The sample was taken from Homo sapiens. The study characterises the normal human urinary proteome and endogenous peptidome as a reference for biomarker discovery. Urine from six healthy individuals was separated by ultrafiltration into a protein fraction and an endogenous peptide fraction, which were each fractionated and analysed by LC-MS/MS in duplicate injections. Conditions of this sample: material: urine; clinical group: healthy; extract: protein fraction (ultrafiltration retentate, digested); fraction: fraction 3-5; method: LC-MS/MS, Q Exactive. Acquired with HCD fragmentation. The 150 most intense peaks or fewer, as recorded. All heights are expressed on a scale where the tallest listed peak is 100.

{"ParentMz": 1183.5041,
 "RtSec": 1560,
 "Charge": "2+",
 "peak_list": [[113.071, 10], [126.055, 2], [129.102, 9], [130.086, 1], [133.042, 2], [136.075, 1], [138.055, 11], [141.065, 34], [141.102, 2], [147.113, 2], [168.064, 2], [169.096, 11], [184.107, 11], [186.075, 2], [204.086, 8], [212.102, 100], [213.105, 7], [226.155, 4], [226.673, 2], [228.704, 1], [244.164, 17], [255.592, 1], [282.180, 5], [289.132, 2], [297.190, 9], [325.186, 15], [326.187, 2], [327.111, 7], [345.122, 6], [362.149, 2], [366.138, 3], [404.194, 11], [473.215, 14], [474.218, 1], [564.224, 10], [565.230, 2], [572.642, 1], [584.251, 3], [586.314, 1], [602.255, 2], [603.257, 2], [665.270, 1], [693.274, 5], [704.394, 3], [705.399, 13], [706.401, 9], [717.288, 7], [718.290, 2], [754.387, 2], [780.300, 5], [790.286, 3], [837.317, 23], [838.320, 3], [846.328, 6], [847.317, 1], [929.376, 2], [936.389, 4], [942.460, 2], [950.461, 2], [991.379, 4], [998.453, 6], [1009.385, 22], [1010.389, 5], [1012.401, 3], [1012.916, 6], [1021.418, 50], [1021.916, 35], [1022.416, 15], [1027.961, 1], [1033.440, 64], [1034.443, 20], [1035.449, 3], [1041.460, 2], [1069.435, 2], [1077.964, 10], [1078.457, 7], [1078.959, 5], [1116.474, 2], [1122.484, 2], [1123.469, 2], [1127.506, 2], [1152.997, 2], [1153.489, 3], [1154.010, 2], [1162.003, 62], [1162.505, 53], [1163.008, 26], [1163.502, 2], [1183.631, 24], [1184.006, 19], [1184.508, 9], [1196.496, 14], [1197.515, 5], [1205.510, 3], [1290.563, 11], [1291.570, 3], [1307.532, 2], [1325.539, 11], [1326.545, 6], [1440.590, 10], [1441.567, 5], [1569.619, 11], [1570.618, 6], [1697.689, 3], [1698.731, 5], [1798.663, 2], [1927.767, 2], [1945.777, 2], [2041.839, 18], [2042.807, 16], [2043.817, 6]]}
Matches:
1. [Carbamyl]-PALPSC[Carbamidomethyl]KEDEYPVGSEC[Carbamidomethyl]C[Carbamidomethyl]PK, probability 99%
Modified residues: carbamylation on the N-terminus, carbamidomethylation on C6, carbamidomethylation on C17 and carbamidomethylation on C18 | Calculated monoisotopic mass: 2365.0025 Da | Mass error: -3.7 ppm | Backbone bonds with an ion: 18 of 19 | Protein's organism: Homo sapiens | Measured neutral mass: 2364.994 Da | Order not fixed by the main ion series: P4-S5
Labelled peaks: [(113.071, "a1"), (129.102, "y1-18"), (130.086, "y1-17"), (133.042, "Imm-C(cam)"), (136.075, "Imm-Y"), (141.065, "b1"), (147.113, "y1"), (184.107, "a2"), (212.102, "b2"), (213.105, "b2 M+1"), (226.155, "y2-18"), (244.164, "y2"), (282.180, "internal ALP"), (289.132, "internal C[Carbamidomethyl]K"), (297.190, "a3"), (325.186, "b3"), (326.187, "b3 M+1"), (327.111, "internal PSC[Carbamidomethyl]-18"), (345.122, "internal PSC[Carbamidomethyl]"), (404.194, "y3"), (473.215, "internal PSC[Carbamidomethyl]K"), (474.218, "internal PSC[Carbamidomethyl]K M+1"), (564.224, "y4"), (565.230, "y4 M+1"), (602.255, "internal PSC[Carbamidomethyl]KE"), (693.274, "y5"), (717.288, "internal PSC[Carbamidomethyl]KED"), (718.290, "internal PSC[Carbamidomethyl]KED M+1"), (780.300, "y6"), (837.317, "y7"), (838.320, "y7 M+1"), (929.376, "y15^2"), (936.389, "y8"), (1012.401, "y17-18^2"), (1012.916, "y17-17^2"), (1021.418, "y17^2"), (1021.916, "y17^2 M+1"), (1022.416, "y17^2 M+2"), (1033.440, "y9"), (1034.443, "y9 M+1"), (1035.449, "y9 M+2"), (1041.460, "b9"), (1069.435, "y18-17^2"), (1077.964, "y18^2"), (1078.457, "y18^2 M+1"), (1078.959, "y18^2 M+2"), (1196.496, "y10"), (1307.532, "y11-18"), (1325.539, "y11"), (1326.545, "y11 M+1"), (1440.590, "y12"), (1569.619, "y13"), (1570.618, "y13 M+1"), (1697.689, "y14"), (1927.767, "y16-17"), (1945.777, "b17-17"), (2041.839, "y17")]